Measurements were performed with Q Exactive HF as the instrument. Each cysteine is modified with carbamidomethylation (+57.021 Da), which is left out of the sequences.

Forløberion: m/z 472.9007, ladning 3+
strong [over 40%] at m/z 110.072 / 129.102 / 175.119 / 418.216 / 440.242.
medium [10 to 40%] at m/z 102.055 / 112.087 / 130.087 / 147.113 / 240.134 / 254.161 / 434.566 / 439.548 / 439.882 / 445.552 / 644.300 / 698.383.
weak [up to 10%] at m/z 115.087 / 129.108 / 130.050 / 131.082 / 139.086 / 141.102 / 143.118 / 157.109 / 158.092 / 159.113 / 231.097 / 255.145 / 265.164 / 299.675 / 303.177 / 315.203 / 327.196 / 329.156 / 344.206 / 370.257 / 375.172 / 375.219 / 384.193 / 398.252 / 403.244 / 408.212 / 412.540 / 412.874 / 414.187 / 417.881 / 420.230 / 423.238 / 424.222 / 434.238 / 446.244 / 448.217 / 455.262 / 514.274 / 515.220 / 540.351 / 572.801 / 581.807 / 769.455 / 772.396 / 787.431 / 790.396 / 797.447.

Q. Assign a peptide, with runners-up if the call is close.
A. RQLHGES[+79.9663]PTRR
Confidence: 90%
Other contenders: RQLHGESPT[+79.9663]RR (prob. 10%)

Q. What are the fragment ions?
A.
102.055: imm. E
110.072: imm. H
112.087: imm. R-NH3
157.109: y1-H2O
158.092: y1-NH3
175.119: y1
265.164: y4++
299.675: y5-H3PO4++
370.257: a3
398.252: b3
440.242: prec-H3PO4+++
572.801: b10-H3PO4++
581.807: y10-H3PO4++
790.396: b7-H3PO4